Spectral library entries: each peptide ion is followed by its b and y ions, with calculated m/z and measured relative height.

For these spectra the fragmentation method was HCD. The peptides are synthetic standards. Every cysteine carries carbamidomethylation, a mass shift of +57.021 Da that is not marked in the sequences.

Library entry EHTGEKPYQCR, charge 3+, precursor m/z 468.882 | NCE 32
[175.119] 50 y1,
[267.109] 390 b2,
[335.150] 90 y2,
[362.166] 200 y5++,
[368.156] 40 b3,
[425.178] 40 b4,
[426.213] 190 y6++,
[463.208] 360 y3,
[519.245] 80 y8++,
[554.221] 20 b5,
[569.769] 290 y9++,
[626.271] 350 y4,
[723.324] 999 y5,
[851.419] 40 y6

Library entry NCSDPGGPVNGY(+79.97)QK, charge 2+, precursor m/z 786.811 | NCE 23
[147.113] 20 y1,
[275.081] 360 b2,
[362.113] 50 b3,
[477.140] 569 b4,
[518.201] 20 y3,
[548.745] 150 y10++,
[575.223] 110 y4,
[631.214] 50 b6,
[649.774] 30 y12++,
[688.236] 80 b7,
[689.265] 230 y5,
[729.790] 60 y13++,
[884.357] 120 b9,
[885.387] 120 y7,
[942.408] 90 y8,
[998.400] 30 b10,
[999.430] 70 y9,
[1096.482] 999 y10,
[1211.509] 140 y11,
[1298.541] 240 y12

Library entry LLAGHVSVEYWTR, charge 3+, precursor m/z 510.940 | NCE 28
[175.119] 50 y1,
[227.175] 180 b2,
[276.167] 70 y2,
[313.158] 30 y4++,
[339.700] 20 b7++,
[462.246] 190 y3,
[492.293] 30 b5,
[588.793] 210 y9++,
[617.304] 100 y10++,
[625.309] 240 y4,
[652.823] 999 y11++,
[678.393] 40 b7,
[709.365] 539 y12++,
[754.352] 190 y5,
[777.462] 40 b8,
[853.420] 100 y6,
[906.504] 90 b9,
[940.452] 490 y7,
[1039.521] 190 y8

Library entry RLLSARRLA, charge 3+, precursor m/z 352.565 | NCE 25
[203.139] 73 y2,
[235.658] 49 b4++,
[258.174] 49 y4++,
[270.192] 719 b2,
[293.693] 97 y5++,
[349.227] 134 b6++,
[359.240] 207 y3,
[383.277] 779 b3,
[393.751] 390 y7++,
[427.278] 207 b7++,
[450.293] 999 y8++,
[470.309] 268 b4,
[483.820] 37 b8++,
[541.346] 49 b5

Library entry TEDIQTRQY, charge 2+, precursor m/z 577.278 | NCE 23
[182.081] 88 y1,
[231.098] 823 b2,
[310.140] 147 y2,
[346.124] 646 b3,
[422.712] 29 b7++,
[459.209] 294 b4,
[462.233] 29 y7++,
[466.241] 206 y3,
[486.741] 353 b8++,
[526.754] 59 y8++,
[567.289] 529 y4,
[587.267] 147 b5,
[688.315] 59 b6,
[695.347] 823 y5,
[808.431] 235 y6,
[844.416] 235 b7,
[923.458] 999 y7,
[972.474] 88 b8

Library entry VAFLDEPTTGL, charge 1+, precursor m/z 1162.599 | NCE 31
[171.113] 80 b2,
[189.123] 30 y2,
[290.171] 190 y3,
[318.181] 220 b3,
[391.219] 50 y4,
[431.265] 20 b4,
[488.271] 999 y5,
[546.292] 90 b5,
[617.314] 40 y6,
[675.335] 90 b6,
[873.435] 20 b8,
[992.494] 20 y9

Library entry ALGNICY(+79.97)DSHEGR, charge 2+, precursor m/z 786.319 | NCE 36
[175.119] 310 y1,
[185.128] 430 b2,
[232.140] 519 y2,
[242.150] 210 b3,
[356.193] 260 b4,
[361.183] 230 y3,
[469.277] 70 b5,
[498.242] 250 y4,
[552.184] 360 y8++,
[585.274] 849 y5,
[700.301] 360 y6,
[943.331] 410 y7,
[1103.361] 999 y8,
[1216.445] 200 y9

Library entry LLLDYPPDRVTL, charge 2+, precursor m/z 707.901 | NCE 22
[227.175] 260 b2,
[233.150] 90 y2,
[332.218] 10 y3,
[340.259] 70 b3,
[399.229] 60 y7++,
[455.286] 180 b4,
[480.761] 40 y8++,
[488.319] 20 y4,
[542.295] 20 b9++,
[591.830] 60 b10++,
[594.817] 120 y10++,
[618.350] 350 b5,
[642.353] 180 b11++,
[651.359] 40 y11++,
[700.399] 100 y6,
[715.403] 40 b6,
[797.452] 999 y7,
[960.515] 180 y8,
[1075.542] 180 y9,
[1083.583] 20 b9,
[1182.652] 70 b10,
[1188.626] 160 y10,
[1283.699] 10 b11

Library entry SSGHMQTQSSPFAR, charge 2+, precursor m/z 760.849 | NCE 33
[175.071] 13 b2,
[175.119] 256 y1,
[246.156] 77 y2,
[369.152] 948 b4,
[393.224] 26 y3,
[490.277] 359 y4,
[500.192] 551 b5,
[577.309] 230 y5,
[628.251] 282 b6,
[645.306] 474 y11++,
[664.341] 423 y6,
[673.817] 243 y12++,
[717.333] 115 y13++,
[729.298] 102 b7,
[792.400] 371 y7,
[857.357] 90 b8,
[893.448] 794 y8,
[944.389] 51 b9,
[1021.506] 999 y9,
[1031.421] 51 b10,
[1152.547] 999 y10,
[1275.542] 13 b12,
[1289.606] 26 y11,
[1346.579] 38 b13

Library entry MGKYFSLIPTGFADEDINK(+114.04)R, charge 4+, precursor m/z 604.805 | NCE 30
[175.119] 60 y1,
[317.164] 10 b3,
[322.696] 20 y4++,
[380.209] 10 y5++,
[414.210] 30 b7++,
[417.257] 50 y2,
[444.730] 10 y6++,
[480.228] 20 b4,
[492.907] 120 y12+++,
[531.300] 240 y3,
[537.762] 30 y8++,
[611.297] 20 y9++,
[627.296] 30 b5,
[639.807] 70 y10++,
[644.384] 100 y4,
[690.331] 100 y11++,
[714.328] 80 b6,
[738.857] 999 y12++,
[759.411] 120 y5,
[795.400] 20 y13++,
[827.412] 460 b7,
[829.400] 70 b15++,
[888.453] 90 y6,
[940.496] 120 b8,
[1003.480] 120 y7,
[1074.517] 120 y8,
[1221.586] 20 y9,
[1278.607] 60 y10,
[1379.655] 30 y11

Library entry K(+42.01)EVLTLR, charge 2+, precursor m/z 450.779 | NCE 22
[175.119] 60 y1,
[288.203] 70 y2,
[300.155] 559 b2,
[389.251] 280 y3,
[399.224] 280 b3,
[502.335] 450 y4,
[512.308] 50 b4,
[601.403] 999 y5,
[613.356] 20 b5,
[730.446] 260 y6

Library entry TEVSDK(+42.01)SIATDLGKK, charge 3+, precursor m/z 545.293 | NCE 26
[147.113] 20 y1,
[231.098] 300 b2,
[330.166] 30 b3,
[332.229] 20 y3,
[351.669] 10 b6++,
[366.716] 20 y7++,
[395.185] 10 b7++,
[423.258] 10 y8++,
[445.313] 30 y4,
[466.774] 20 y9++,
[551.827] 50 y10++,
[560.340] 20 y5,
[609.340] 70 y11++,
[652.856] 420 y12++,
[661.388] 80 y6,
[702.391] 999 y13++,
[732.425] 170 y7,
[766.912] 90 y14++,
[789.362] 20 b7,
[845.509] 50 y8,
[932.541] 60 y9

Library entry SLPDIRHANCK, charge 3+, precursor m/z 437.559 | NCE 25
[147.113] 10 y1,
[201.123] 90 b2,
[307.143] 10 y2,
[449.737] 230 y7++,
[492.223] 20 y4,
[507.251] 50 y8++,
[555.777] 999 y9++

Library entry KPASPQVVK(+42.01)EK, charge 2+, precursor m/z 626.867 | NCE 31
[147.113] 160 y1,
[226.155] 220 b2,
[276.155] 160 y2,
[297.192] 120 b3,
[384.224] 240 b4,
[435.258] 170 y7++,
[446.261] 390 y3,
[478.774] 110 y8++,
[489.293] 30 b9++,
[545.329] 260 y4,
[553.814] 110 b10++,
[562.819] 809 y10++,
[644.398] 140 y5,
[708.404] 130 b7,
[772.456] 60 y6,
[807.472] 210 b8,
[869.509] 999 y7,
[956.541] 509 y8,
[977.578] 140 b9,
[1027.578] 559 y9,
[1106.620] 200 b10,
[1124.631] 919 y10